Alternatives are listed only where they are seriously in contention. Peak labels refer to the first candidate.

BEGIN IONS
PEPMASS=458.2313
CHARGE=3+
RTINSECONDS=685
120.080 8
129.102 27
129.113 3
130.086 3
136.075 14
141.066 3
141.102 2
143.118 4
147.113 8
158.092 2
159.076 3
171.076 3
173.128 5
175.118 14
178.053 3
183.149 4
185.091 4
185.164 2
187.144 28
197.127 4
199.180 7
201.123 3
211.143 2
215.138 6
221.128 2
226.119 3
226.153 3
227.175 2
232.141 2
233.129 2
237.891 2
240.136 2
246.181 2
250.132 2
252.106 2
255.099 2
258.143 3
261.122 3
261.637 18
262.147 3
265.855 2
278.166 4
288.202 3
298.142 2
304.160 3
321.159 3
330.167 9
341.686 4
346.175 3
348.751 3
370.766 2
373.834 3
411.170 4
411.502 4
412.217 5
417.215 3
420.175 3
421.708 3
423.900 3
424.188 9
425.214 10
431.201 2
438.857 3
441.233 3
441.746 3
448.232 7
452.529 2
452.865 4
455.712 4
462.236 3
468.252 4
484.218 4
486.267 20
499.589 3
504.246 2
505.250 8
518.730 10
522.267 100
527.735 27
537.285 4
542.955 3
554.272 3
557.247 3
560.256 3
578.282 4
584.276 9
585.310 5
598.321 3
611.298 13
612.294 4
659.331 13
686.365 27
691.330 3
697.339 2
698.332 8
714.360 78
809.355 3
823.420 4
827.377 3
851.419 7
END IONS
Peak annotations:
175.118  y1 +R
262.147  y2 +S
425.214  y3 +Y
522.267  y4 +P
261.637  y4(2+)
659.331  y5 +H
330.167  y5(2+)
486.267  b4
714.360  b6 +PM
851.419  b7 +H
158.092  y1-NH3
321.159  y5-H2O(2+)
468.252  b4-H2O
697.339  b6-NH3
129.113  a1
686.365  a6
823.420  a7
185.091  internal SP
233.129  internal PY-CO
261.122  internal PY
136.075  imm Y
Sequence: RIESPMHPYSR
Posterior probability: 99%
PTMs: none; Calculated mass: 1371.6718 Da; Error: +0.2 ppm; Bonds covered: 6 of 10

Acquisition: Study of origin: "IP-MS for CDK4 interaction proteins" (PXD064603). This sample is of Homo sapiens origin. Flag immunoprecipitation-mass spectrometry was used to find proteins that interact with CDK4, seeking deubiquitinases that control CDK4 stability. HEK-293T cells were transfected with Flag-tagged CDK4 or an empty Flag vector and the anti-Flag pull-downs were compared. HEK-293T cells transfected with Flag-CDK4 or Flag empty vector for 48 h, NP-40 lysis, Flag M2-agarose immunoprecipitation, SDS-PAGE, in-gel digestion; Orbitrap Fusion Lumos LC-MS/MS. Experimental condition: strain: HEK-293T; material: cells; genotype: Flag-CDK4 overexpression; treatment: anti-Flag immunoprecipitation; time: 48 h after transfection; extract: Flag M2-agarose pull-down, SDS-PAGE. The sample was digested using trypsin. Fragment spectra were generated by HCD and measured on Orbitrap Fusion Lumos.